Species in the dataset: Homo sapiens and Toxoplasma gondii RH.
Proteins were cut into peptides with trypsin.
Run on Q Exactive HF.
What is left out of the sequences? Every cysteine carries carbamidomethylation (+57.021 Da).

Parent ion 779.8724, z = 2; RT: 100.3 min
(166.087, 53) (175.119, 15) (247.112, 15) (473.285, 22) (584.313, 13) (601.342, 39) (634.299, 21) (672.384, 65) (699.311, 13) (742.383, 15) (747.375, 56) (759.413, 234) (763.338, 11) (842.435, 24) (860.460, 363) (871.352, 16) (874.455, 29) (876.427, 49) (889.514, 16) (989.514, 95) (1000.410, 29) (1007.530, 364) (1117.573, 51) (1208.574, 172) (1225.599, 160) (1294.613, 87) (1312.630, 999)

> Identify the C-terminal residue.
R, that is, arginine.

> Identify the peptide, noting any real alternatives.
VM(+15.99)SW(+31.99)FTSAQNAIR
Posterior probability: 0.90

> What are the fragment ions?
y1 at 175.119; b2 at 247.112; y4 at 473.285; y5-NH3 at 584.313; y5 at 601.342; y6 at 672.384; y7-NH3 at 742.383; y7 at 759.413; y8 at 860.460; y9-H2O at 989.514; y9 at 1007.530; y10-NH3 at 1208.574; y10 at 1225.599; y11-H2O at 1294.613; y11 at 1312.630

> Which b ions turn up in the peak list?
b2.

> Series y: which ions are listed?
y1, y4, y5, y6, y7, y8, y9, y10 and y11.

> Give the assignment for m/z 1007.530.
The m/z 1007.530 peak is y9, meaning the last 9 residues (FTSAQNAIR), charge 1+.